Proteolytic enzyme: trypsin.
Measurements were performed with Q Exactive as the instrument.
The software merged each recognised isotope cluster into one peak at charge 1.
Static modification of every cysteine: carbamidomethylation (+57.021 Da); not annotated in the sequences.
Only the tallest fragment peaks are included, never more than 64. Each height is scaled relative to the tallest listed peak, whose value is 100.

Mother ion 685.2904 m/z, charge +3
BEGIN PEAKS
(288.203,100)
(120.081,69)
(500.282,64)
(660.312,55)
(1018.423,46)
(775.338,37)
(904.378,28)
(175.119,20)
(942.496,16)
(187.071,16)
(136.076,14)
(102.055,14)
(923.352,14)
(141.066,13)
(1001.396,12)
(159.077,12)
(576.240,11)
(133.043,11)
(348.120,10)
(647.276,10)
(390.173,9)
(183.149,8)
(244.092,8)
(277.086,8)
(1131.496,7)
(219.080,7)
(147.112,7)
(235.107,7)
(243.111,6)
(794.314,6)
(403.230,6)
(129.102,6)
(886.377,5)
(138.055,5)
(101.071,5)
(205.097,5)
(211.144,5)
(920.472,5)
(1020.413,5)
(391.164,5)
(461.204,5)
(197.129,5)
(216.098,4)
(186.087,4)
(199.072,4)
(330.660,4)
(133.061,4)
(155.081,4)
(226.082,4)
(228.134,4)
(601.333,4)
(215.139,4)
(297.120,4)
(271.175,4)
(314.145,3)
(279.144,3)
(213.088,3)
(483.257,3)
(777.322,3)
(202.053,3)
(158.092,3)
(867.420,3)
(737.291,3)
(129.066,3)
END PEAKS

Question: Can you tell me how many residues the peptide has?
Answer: Its length is 18 residues.

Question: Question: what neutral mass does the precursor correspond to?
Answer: M = (m/z − 1.00728) × 3 = 2052.849 Da.

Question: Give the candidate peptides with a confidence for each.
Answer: ADFGGQAM(ox)ELNEDCPDLR
Conf.: confident, 98%

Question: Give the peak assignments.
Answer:
imm Q	101.071
imm E	102.055
imm F	120.081
imm C(cam)	133.043
y1-NH3	158.092
a2	159.077
y1	175.119
internal GQ	186.087
b2	187.071
internal FG	205.097
internal PD	213.088
internal NE-CO	216.098
internal AM(ox)	219.080
internal NE-H2O	226.082
internal LN	228.134
internal GGQ	243.111
internal NE	244.092
y2-NH3	271.175
internal M(ox)E	277.086
y2	288.203
internal GGQA	314.145
y5++	330.660
internal AM(ox)E	348.120
b4	391.164
y3	403.230
internal AM(ox)EL	461.204
y4-NH3	483.257
y4	500.282
b6	576.240
b7	647.276
y5	660.312
y6	775.338
b8	794.314
y7-H2O	886.377
y7	904.378
b9	923.352
y8-NH3	1001.396
y8	1018.423
y9	1131.496

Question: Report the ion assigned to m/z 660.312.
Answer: The peak at m/z 660.312 is the ion y5, which here means the last 5 residues (CPDLR), charge 1+.

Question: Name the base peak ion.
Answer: m/z 288.203 corresponds to y2, i.e. the last 2 residues (LR), charge 1+.